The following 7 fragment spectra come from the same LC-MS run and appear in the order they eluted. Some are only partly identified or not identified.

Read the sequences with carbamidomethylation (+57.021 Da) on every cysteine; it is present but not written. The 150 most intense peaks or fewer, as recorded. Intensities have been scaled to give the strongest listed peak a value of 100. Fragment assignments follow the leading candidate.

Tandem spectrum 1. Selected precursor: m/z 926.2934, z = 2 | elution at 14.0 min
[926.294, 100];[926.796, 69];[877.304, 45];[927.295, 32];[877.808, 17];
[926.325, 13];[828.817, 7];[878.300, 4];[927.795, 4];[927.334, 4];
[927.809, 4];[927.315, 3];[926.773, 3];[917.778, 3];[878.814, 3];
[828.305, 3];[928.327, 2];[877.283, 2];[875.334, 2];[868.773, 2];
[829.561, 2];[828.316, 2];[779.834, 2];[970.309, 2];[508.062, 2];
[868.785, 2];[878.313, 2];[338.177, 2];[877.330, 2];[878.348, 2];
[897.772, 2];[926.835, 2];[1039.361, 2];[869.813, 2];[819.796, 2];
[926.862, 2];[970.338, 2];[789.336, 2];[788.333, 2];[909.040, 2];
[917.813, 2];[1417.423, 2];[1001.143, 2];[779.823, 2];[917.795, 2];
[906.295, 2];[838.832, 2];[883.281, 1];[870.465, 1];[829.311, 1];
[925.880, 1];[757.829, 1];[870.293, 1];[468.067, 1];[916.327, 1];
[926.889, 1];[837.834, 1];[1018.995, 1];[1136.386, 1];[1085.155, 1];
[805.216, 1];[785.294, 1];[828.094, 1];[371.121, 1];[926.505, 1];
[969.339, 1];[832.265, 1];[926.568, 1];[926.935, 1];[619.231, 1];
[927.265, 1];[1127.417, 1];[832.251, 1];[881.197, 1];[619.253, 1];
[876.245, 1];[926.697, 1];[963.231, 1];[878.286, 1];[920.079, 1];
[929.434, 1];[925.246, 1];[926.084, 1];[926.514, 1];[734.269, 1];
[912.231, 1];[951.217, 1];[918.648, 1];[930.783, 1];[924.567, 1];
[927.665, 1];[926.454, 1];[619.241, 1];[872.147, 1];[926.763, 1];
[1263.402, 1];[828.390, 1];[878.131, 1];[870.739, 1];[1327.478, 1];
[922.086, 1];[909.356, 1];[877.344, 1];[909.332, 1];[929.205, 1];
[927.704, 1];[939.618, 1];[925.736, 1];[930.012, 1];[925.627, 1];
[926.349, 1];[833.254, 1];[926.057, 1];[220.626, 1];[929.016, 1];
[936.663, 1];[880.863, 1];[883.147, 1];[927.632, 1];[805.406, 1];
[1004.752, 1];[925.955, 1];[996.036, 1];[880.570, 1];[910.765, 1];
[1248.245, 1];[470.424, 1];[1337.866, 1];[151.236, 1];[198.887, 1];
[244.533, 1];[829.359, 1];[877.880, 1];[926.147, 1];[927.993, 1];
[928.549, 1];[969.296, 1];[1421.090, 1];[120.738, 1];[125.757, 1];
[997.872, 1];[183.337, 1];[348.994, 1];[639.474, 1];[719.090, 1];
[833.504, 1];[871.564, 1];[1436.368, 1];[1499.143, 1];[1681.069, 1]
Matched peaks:
- y5, 619.231
- y7 +PS(ph), 883.281
- y13++, 868.773
- b6, 832.251
- b7 +H, 969.296
- y7-H3PO4, 785.294
- y13-H3PO4++, 819.796
- b5-H3PO4, 619.253
- b6-H3PO4, 734.269
- b12-NH3, 1417.423
- precursor-H3PO4++, 877.304
- precursor-NH3++, 917.778
- precursor++, 926.294
- b6 isotope, 833.254
- precursor-H3PO4++ isotope, 877.808
Peptide: DRDYS(ph)DHPS(ph)GGSY(ph)R
Chance of being right: 10%
Competing matches: DRDYS(ph)DHPS(ph)GGS(ph)YR, probability 10%; DRDYS(ph)DHPSGGS(ph)Y(ph)R, probability 5%
The site of the modification is ambiguous.

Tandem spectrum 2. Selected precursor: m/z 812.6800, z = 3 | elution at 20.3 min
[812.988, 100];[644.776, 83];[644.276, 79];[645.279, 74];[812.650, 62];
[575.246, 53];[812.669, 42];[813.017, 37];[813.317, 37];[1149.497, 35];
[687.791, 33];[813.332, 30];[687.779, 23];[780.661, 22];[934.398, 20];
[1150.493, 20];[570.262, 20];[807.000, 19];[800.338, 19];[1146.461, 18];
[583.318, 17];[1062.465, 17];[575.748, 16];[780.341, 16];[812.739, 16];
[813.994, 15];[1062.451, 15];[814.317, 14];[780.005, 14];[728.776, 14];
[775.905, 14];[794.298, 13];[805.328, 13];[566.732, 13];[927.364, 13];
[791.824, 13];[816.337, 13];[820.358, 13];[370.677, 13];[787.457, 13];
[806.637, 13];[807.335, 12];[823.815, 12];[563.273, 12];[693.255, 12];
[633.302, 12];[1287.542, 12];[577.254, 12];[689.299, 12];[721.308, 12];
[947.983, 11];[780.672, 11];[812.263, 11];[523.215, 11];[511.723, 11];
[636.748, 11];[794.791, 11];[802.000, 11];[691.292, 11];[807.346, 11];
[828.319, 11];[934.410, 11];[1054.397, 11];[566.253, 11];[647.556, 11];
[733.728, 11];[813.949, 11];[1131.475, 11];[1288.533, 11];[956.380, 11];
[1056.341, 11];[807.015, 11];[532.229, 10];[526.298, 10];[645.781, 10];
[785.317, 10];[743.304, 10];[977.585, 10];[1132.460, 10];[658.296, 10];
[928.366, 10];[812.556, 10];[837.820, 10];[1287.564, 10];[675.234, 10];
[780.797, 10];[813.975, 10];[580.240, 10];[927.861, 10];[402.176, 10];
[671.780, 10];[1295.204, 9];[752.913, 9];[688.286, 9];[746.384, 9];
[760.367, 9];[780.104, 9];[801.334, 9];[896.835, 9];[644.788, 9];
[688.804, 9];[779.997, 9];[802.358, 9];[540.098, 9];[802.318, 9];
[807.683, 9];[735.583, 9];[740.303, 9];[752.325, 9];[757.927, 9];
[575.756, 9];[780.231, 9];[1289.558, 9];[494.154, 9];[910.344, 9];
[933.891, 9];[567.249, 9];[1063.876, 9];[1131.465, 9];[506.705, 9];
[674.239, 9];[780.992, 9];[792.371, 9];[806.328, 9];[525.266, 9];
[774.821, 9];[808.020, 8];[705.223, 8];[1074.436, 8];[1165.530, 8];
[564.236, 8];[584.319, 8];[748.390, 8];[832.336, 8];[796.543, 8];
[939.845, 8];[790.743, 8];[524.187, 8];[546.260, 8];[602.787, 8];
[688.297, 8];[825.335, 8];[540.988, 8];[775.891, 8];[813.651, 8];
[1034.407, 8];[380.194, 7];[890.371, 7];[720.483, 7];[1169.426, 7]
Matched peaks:
- y5, 526.298
- y6 +G, 583.318
- y7 +Y, 746.384
- y11, 1287.542
- y11++, 644.276
- y12++ +S, 687.791
- y15++ +YNQ, 890.371
- y16++ +S, 933.891
- b5, 570.262
- b7 +SY, 820.358
- b8 +N, 934.398
- b9 +Q, 1062.465
- b10 +S, 1149.497
- y13-NH3++, 743.304
- y14-NH3++, 800.338
- b7-H2O, 802.358
- b10-H2O, 1131.475
- b10-NH3, 1132.460
- precursor-NH3+++, 807.000
- internal GPPQ, 380.194
- y6 isotope, 584.319
- y11++ isotope, 644.776
- y11++ 2nd isotope, 645.279
- y11++ 3rd isotope, 645.781
- y12++ isotope, 688.297
- y12++ 2nd isotope, 688.804
- precursor-NH3+++ isotope, 807.335
- b10 isotope, 1150.493
Peptide: QGQQQSYNQSPY(ph)SNYGPPQGK
Chance of being right: 85%
Mass error: +0.1 ppm
Species: Homo sapiens

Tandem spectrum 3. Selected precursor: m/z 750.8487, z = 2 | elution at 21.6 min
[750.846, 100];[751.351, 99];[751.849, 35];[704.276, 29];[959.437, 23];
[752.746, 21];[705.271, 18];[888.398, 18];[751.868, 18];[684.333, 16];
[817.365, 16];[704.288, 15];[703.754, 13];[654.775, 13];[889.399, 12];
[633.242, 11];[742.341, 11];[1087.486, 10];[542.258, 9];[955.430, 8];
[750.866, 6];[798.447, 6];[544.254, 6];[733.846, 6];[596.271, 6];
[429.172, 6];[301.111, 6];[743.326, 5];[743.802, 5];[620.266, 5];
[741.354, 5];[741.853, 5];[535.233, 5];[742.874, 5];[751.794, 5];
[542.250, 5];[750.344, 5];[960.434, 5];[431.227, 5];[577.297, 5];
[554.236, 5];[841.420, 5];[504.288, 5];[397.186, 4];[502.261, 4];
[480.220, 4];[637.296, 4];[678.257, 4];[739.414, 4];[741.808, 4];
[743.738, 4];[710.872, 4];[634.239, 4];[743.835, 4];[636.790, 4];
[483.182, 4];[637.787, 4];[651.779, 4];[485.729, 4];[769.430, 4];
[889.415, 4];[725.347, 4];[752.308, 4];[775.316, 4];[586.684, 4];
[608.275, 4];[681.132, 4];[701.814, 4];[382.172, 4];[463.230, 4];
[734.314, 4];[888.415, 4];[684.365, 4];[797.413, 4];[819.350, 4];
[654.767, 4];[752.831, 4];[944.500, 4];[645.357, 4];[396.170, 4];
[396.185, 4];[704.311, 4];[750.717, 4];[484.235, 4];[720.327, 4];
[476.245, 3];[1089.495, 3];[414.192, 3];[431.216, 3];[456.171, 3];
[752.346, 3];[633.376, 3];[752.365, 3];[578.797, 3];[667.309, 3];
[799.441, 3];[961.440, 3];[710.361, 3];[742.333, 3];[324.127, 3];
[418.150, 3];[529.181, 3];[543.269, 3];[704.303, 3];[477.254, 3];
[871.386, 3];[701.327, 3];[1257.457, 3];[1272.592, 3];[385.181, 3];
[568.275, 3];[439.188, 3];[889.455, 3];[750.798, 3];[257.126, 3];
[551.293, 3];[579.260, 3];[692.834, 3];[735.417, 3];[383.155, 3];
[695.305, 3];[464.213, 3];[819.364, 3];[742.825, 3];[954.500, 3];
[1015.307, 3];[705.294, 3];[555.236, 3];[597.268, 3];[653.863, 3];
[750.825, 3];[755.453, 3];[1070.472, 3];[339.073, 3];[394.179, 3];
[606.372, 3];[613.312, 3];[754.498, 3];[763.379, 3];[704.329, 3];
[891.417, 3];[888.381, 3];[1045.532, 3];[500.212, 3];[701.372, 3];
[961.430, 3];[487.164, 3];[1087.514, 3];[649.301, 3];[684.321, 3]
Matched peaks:
- y2 +Y(ph)R, 418.150
- y4 +SQ, 633.242
- y5 +A, 704.276
- y6 +L, 817.365
- y7 +A, 888.398
- y8 +A, 959.437
- y8++, 480.220
- y9 +Q, 1087.486
- y9++, 544.254
- y10++ +Q, 608.275
- y11 +G, 1272.592
- y11++, 636.790
- b4, 414.192
- b5 +Q, 542.258
- b7 +AA, 684.333
- b8 +L, 797.413
- y3-NH3, 529.181
- y7-NH3, 871.386
- y9-NH3, 1070.472
- b4-H2O, 396.185
- b6-NH3, 596.271
- b7-NH3, 667.309
- precursor-NH3++, 742.333
- precursor++, 750.846
- internal GQQA, 385.181
- internal N(deam)GQQ, 429.172
- y11++ isotope, 637.296
- precursor++ isotope, 751.351
- precursor++ 2nd isotope, 751.849
- precursor++ 3rd isotope, 752.346
- y7 isotope, 889.399
- y8 isotope, 960.434
- y8 2nd isotope, 961.430
- y8 2nd isotope, 961.440
Peptide: LN(deam)GQQAALASQY(ph)R
Chance of being right: 90%
Mass error: +3.9 ppm
Species: Homo sapiens

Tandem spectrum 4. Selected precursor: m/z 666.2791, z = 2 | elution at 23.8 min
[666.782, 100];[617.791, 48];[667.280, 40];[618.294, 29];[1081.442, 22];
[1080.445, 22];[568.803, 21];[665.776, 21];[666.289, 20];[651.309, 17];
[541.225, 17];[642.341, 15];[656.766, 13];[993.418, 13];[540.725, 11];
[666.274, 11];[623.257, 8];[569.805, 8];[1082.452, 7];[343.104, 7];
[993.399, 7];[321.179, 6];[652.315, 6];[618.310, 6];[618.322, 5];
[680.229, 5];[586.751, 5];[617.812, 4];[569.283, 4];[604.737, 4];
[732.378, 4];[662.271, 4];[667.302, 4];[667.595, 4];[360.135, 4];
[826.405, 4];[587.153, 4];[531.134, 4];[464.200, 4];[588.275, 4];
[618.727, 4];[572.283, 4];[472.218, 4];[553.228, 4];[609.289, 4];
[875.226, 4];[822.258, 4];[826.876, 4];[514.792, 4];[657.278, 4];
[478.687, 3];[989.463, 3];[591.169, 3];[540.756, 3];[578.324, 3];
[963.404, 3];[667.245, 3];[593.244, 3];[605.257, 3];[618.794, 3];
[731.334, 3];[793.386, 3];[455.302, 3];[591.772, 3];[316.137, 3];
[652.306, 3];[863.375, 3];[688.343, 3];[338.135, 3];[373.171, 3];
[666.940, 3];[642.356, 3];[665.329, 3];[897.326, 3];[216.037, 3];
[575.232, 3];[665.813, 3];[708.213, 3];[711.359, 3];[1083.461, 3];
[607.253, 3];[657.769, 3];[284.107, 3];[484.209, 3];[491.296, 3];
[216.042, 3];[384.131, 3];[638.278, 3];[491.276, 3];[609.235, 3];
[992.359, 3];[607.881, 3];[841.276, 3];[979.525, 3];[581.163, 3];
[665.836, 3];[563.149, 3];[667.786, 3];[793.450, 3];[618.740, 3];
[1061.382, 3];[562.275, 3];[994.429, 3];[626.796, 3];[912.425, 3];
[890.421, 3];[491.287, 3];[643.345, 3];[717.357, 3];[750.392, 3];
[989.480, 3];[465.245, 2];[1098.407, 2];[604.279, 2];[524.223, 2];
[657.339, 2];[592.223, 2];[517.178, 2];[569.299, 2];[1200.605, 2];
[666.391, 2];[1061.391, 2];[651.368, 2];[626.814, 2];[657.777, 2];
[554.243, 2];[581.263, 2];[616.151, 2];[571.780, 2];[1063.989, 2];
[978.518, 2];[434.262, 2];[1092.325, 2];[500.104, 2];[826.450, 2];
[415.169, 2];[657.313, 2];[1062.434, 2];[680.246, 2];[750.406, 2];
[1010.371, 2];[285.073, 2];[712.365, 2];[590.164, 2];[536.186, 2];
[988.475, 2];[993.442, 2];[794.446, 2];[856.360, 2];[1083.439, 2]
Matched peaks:
- y3 +SSK, 321.179
- y4 +I, 434.262
- y5 +G, 491.287
- y6 +C, 651.309
- y7 +V, 750.392
- y8 +Y(ph), 993.418
- y9 +S, 1080.445
- y9++, 540.725
- b3 +SYS, 338.135
- b4 +Y(ph), 581.163
- b5 +V, 680.229
- b8 +CGI, 1010.371
- y7-H2O, 732.378
- y9-H2O, 1062.434
- b4-H2O, 563.149
- b6-H2O, 822.258
- b8-H2O, 992.359
- precursor-H2O++, 656.766
- precursor++, 665.776
- imm Y(ph), 216.042
- y9++ isotope, 541.225
- y6 isotope, 652.315
- precursor++ isotope, 666.274
- y8 isotope, 994.429
- y9 isotope, 1081.442
- y9 2nd isotope, 1082.452
- y9 3rd isotope, 1083.461
Peptide: SYSY(ph)VCGISSK via the M+1 peak
Chance of being right: 99%
Species: Homo sapiens

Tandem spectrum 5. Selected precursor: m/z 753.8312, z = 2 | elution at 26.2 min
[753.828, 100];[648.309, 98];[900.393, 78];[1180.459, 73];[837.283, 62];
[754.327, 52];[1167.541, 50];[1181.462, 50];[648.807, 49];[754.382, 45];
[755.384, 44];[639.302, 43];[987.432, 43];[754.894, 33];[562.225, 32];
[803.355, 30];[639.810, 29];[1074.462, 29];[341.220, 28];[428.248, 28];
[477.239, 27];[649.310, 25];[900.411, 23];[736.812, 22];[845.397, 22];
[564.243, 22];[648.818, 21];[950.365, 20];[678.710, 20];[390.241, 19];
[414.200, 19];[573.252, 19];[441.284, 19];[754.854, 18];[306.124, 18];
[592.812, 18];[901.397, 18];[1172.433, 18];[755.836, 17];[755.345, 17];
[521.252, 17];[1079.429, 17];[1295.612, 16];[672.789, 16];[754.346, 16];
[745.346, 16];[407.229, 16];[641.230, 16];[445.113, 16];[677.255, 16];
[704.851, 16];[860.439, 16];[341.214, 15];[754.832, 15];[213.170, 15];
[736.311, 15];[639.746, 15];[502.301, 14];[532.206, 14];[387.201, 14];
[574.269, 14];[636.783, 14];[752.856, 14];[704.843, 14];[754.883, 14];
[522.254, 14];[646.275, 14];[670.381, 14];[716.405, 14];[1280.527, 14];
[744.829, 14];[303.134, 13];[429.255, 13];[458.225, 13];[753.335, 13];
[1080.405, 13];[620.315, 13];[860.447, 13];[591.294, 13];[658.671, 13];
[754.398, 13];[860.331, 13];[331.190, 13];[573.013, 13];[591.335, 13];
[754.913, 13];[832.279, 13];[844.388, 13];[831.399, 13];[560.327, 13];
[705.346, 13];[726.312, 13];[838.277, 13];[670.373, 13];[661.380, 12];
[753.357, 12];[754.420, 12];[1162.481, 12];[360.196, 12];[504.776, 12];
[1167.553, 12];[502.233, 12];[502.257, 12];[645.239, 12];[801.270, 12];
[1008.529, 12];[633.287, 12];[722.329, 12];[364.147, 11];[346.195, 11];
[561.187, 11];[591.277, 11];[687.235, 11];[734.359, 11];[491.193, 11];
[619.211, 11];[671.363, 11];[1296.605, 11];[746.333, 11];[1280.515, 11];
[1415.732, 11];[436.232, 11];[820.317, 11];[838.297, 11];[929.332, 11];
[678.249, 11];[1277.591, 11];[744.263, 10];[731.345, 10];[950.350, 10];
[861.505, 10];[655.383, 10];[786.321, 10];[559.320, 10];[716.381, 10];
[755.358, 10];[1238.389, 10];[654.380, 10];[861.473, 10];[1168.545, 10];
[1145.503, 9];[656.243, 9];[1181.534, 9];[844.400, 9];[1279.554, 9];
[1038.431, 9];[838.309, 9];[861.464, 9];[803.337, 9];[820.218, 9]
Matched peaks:
- y3 +Y(ph)TK, 491.193
- y4 +A, 562.225
- y5 +D, 677.255
- y6 +C, 837.283
- y7 +I, 950.365
- y9 +TE, 1180.459
- b4, 428.248
- b6 +EI, 670.373
- precursor-H3PO4++, 704.843
- precursor-H2O++, 744.829
- precursor++, 753.828
- b4 isotope, 429.255
- precursor-H3PO4++ isotope, 705.346
- precursor++ isotope, 754.327
- y9 isotope, 1181.462
Peptide: VQVTEICDAY(ph)TK
Chance of being right: 98%
Mass error: +0.4 ppm
Species: Homo sapiens

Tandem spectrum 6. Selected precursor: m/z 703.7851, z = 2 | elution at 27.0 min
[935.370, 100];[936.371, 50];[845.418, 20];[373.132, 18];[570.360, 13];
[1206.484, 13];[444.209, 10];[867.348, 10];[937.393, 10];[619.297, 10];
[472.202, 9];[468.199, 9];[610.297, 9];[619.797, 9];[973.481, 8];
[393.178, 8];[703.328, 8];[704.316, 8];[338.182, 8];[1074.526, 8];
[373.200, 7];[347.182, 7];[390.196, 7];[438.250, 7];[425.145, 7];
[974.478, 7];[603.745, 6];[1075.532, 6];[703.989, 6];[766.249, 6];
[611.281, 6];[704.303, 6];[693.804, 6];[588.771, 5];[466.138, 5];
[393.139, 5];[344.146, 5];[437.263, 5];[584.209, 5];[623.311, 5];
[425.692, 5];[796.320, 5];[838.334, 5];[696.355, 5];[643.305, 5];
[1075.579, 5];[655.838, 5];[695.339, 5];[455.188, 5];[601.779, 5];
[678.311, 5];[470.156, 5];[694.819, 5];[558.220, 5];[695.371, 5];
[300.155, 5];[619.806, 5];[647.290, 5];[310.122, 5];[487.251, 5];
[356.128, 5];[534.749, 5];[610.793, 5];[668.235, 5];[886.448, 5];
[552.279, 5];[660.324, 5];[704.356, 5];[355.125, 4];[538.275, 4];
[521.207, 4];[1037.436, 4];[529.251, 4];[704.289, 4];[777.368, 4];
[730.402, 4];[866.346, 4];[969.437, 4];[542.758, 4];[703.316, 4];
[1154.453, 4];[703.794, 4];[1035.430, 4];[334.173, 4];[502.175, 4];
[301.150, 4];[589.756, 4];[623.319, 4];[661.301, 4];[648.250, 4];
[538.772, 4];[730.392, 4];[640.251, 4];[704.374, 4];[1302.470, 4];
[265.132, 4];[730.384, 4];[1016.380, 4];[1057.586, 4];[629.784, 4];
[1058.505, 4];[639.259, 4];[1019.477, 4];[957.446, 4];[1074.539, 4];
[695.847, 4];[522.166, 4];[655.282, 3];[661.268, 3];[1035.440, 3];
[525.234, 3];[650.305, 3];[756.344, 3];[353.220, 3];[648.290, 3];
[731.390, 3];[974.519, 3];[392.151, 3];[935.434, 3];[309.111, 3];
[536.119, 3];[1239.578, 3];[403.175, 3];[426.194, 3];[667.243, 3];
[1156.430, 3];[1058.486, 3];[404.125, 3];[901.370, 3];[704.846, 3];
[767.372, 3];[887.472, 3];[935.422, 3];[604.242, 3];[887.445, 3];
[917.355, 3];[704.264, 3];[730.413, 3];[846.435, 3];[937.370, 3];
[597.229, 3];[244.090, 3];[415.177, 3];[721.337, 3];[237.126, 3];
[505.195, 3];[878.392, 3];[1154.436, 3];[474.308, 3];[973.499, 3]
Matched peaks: -
Peptide: no confident match

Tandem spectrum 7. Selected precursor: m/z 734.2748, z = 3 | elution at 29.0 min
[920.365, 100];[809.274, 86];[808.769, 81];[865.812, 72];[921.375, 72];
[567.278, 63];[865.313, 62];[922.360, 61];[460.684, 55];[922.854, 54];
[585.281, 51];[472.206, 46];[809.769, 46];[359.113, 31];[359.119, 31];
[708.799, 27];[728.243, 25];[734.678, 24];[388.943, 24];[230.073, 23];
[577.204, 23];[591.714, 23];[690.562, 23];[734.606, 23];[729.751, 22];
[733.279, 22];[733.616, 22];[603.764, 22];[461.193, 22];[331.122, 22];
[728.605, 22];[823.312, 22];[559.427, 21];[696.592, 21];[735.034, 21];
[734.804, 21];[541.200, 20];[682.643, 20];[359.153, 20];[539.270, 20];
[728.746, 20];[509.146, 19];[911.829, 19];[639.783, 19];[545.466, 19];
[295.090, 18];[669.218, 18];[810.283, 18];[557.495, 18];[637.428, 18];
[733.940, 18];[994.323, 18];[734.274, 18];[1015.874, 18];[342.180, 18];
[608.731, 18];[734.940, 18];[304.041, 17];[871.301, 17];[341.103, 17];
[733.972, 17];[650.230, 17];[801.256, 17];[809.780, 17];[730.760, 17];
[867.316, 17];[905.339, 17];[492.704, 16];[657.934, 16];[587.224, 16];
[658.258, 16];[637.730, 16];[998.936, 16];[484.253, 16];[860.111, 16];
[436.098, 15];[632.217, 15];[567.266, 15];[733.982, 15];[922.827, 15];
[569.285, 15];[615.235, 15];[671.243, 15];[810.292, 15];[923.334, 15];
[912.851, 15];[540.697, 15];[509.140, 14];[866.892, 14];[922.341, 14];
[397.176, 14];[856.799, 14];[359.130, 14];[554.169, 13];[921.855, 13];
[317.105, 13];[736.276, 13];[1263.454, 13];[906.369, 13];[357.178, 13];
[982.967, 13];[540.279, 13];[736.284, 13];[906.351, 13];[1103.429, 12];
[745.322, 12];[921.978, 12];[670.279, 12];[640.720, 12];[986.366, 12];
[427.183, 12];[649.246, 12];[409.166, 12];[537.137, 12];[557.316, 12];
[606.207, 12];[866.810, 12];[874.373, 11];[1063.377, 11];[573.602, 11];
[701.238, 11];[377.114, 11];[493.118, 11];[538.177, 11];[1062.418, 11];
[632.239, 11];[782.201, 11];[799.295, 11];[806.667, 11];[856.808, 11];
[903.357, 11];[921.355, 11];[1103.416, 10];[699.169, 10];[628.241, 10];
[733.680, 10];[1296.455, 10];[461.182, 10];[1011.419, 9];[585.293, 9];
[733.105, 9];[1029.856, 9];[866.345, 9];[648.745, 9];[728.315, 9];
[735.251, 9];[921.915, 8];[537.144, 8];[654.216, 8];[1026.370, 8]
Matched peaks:
- y4, 649.246
- y5 +S, 736.284
- y6 +S, 823.312
- y7 +P, 920.365
- y7++, 460.684
- y8++ +C, 540.697
- y10 +DT, 1296.455
- y10++, 648.745
- y12++ +CC, 808.769
- y13++ +L, 865.313
- y14++ +L, 921.855
- y15++ +E, 986.366
- b3 +DGG, 230.073
- b4 +E, 359.119
- b5 +L, 472.206
- b6 +L, 585.281
- b7 +C, 745.322
- b8 +C, 905.339
- y14-H2O++, 912.851
- b4-H2O, 341.103
- b6-H2O, 567.278
- b10-H2O, 1103.429
- b11-H2O, 1263.454
- a4, 331.122
- precursor-NH3+++, 728.605
- precursor+++, 734.274
- internal GGEL, 357.178
- internal CDT, 377.114
- internal CCD, 436.098
- internal CCDT, 537.144
- y7++ isotope, 461.182
- precursor+++ isotope, 734.606
- precursor+++ 2nd isotope, 734.940
- y12++ isotope, 809.274
- y12++ 2nd isotope, 809.769
- y12++ 2nd isotope, 809.780
- y12++ 3rd isotope, 810.283
- y13++ isotope, 865.812
- y7 isotope, 921.375
Peptide: DGGELLCCDTCPSSY(ph)HIH
Chance of being right: 99%
Mass error: -1.6 ppm
Species: Homo sapiens

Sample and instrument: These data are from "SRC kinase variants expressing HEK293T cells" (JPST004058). Organism of origin: Homo sapiens. The sample: strain: HEK293T; material: cell lysate; extract: TiO2 phosphopeptide enrichment. Digestion enzyme: trypsin.